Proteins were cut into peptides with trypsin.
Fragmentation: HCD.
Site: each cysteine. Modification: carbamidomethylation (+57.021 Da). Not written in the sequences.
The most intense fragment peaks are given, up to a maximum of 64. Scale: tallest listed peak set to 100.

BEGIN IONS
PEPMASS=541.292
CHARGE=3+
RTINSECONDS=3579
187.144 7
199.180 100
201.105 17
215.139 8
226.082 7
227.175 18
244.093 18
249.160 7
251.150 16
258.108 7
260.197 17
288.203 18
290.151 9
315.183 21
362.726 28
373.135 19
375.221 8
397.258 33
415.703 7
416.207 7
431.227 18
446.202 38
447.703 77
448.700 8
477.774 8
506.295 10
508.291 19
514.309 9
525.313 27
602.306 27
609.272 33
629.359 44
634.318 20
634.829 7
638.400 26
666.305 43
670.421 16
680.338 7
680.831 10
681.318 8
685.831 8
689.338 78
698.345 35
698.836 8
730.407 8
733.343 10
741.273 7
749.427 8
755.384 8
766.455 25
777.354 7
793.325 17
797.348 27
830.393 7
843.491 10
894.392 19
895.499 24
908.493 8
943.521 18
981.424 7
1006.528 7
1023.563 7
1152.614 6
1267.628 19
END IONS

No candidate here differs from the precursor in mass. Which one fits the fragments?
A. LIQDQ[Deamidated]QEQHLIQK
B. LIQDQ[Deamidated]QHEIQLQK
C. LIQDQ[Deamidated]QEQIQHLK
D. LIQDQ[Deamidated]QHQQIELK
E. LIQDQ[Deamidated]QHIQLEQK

Answer: C
Matched fragment ions of the b and y series: 9 for A, 7 for B, 12 for C, 8 for D and 7 for E.

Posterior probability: 0.90
Other contenders: LIQDQQ[Deamidated]EQIQHLK [0.10]
Fragment assignments, taking the likeliest candidate: 199.180: a2, 227.175: b2, 260.197: y2, 373.135: internal-QDQ[Deamidated], 375.221: y6-NH3^2, 397.258: y3, 508.291: y4-NH3, 525.313: y4, 634.318: y10^2, 638.400: y5, 689.338: y11-H2O^2, 698.345: y11^2, 749.427: y6-NH3, 766.455: y6, 895.499: y7, 1006.528: y8-NH3, 1023.563: y8, 1152.614: y9, 1267.628: y10